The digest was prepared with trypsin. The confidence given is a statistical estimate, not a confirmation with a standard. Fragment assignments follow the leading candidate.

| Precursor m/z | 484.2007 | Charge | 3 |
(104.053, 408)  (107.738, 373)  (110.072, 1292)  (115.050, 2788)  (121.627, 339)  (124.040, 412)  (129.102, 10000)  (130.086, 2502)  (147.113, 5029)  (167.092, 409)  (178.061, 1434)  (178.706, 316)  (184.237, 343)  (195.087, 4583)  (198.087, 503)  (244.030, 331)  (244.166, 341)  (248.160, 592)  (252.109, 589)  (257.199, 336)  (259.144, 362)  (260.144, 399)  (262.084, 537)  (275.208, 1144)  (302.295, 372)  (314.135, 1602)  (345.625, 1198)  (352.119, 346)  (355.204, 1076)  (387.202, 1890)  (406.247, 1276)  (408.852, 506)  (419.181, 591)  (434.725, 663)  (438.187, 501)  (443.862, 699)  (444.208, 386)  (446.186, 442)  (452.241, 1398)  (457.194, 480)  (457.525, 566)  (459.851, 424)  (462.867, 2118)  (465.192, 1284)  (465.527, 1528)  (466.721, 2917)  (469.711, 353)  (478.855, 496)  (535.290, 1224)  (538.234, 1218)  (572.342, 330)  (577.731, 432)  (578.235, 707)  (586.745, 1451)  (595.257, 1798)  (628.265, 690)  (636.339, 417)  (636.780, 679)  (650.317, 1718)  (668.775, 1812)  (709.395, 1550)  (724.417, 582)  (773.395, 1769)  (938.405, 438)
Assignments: 147.113: y1+ | 275.208: y2+ | 406.247: y3+ | 535.290: y4+ | 650.317: y5+ | 938.405: y7+ | 469.711: y7++ | 538.234: y8++ | 595.257: y9++ | 668.775: y10++ | 446.186: y10+++ | 465.192: y11+++ | 115.050: b2+ | 262.084: b3+ | 129.102: y1-H2O+ | 130.086: y1-NH3+ | 257.199: y2-H2O+ | 259.144: y4-H2O++ | 586.745: y9-NH3++ | 636.780: y10-CH4SO++ | 198.087: b3-CH4SO+ | 462.867: p-CH4SO+++ | 104.053: imm M | 110.072: imm H | 465.527: y11+++ M+1
Likeliest peptide: GGM[Oxidation]NHC[Carbamidomethyl]QDEMKK (0.99)
Modified residues: oxidation on M3 and carbamidomethylation on C6
Molecular formula: C55H91N19O21S3
Calculated mass: 1449.5799 Da
Precursor mass error: +0.3 ppm
Intensity explained: 56%
Cleavages seen: 10 of 11
Observed mass: 1449.580 Da